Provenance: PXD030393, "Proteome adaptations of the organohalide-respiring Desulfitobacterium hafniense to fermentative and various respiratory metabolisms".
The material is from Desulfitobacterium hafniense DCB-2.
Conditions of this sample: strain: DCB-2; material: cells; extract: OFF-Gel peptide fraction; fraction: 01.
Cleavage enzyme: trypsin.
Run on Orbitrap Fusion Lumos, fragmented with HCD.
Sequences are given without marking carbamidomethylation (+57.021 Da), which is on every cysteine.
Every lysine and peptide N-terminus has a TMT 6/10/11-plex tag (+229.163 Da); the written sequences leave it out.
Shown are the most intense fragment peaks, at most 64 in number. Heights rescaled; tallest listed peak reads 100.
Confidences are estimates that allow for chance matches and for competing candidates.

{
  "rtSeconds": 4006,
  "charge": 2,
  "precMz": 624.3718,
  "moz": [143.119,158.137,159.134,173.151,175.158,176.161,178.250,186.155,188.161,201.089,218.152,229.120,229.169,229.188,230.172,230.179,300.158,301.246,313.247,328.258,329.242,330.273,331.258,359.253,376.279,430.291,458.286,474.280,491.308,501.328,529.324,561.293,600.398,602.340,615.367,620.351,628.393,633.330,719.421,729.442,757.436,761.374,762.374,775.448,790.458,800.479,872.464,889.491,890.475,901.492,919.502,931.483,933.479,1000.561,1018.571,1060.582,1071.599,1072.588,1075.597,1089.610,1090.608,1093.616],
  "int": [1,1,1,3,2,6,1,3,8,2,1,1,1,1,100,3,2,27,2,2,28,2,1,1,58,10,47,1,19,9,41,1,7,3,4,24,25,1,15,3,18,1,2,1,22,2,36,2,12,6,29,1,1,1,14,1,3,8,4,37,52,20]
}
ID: VEAVEDK
Reliability: almost certain, 99%
Modifications: only the fixed ones | Theoretical neutral mass: 1246.7175 Da | Intensity explained: 72% | Bond coverage: 6 of 6 | From protein: ATPase AAA-2 domain protein (Dhaf_0389, B8G1T3) | Position in protein: 802-808
Peak identities: [(201.089, "int EA"), (229.120, "int VE"), (230.172, "intact tag"), (300.158, "int EAV"), (301.246, "a1"), (329.242, "b1"), (359.253, "y1-NH3"), (376.279, "y1"), (430.291, "a2"), (458.286, "b2"), (474.280, "y2-NH3"), (491.308, "y2"), (501.328, "a3"), (529.324, "b3"), (600.398, "a4"), (602.340, "y3-H2O"), (615.367, "precursor-H2O++"), (620.351, "y3"), (628.393, "b4"), (719.421, "y4"), (729.442, "a5"), (757.436, "b5"), (790.458, "y5"), (872.464, "b6"), (901.492, "y6-H2O"), (919.502, "y6")]